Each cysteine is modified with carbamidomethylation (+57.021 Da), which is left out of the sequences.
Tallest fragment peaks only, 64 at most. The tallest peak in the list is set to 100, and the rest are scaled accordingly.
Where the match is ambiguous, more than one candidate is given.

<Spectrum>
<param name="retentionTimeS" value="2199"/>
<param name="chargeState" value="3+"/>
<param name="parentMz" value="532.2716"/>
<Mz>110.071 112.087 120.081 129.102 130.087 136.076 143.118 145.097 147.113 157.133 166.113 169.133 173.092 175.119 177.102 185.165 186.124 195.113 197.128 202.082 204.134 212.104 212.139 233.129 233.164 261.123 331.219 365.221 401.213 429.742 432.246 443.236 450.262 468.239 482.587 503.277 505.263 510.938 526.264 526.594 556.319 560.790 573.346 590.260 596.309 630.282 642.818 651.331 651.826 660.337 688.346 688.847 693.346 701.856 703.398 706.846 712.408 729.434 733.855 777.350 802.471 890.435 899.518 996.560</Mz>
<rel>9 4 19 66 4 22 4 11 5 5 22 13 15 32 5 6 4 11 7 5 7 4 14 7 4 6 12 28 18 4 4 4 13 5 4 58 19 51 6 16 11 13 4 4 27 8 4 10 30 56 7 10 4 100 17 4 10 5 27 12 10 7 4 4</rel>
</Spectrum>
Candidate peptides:
- KM(+15.99)QADFEGVLERR | firm
PTMs: oxidation on M2; Theoretical neutral mass: 1593.7933 Da; Mass error: -0.2 ppm; Share of listed intensity explained: 60%; Observed mass: 1593.793 Da; Order not fixed by the main ion series: G8-V9, L10-E11
Ion assignments: 112.09 = imm R-NH3 | 120.08 = imm F | 166.11 = y2++ | 175.12 = y1+ | 212.14 = b2-CH4SO+ | 331.22 = y2+ | 365.22 = y6++ | 429.74 = y7++ | 443.24 = y3-NH3+ | 503.28 = y8++ | 510.94 = precursor-CH4SO+++ | 526.26 = precursor-H2O+++ | 526.59 = precursor-NH3+++ | 556.32 = y4-NH3+ | 560.79 = y9++ | 573.35 = y4+ | 590.26 = b5+ | 596.31 = y10++ | 651.33 = y11-H2O++ | 651.83 = y11-NH3++ | 660.34 = y11++ | 701.86 = y12-CH4SO++ | 712.41 = y6-NH3+ | 729.43 = y6+ | 733.86 = y12++

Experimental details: Source species: Moorella thermoacetica ATCC 39073. Recorded for this sample: strain: ATCC 39073; material: spores; treatment: sporulation at 55 °C; medium: meat liver agar; extract: total spore protein extract. Protease: trypsin. MS/MS on Exactive Plus, fragmentation by HCD.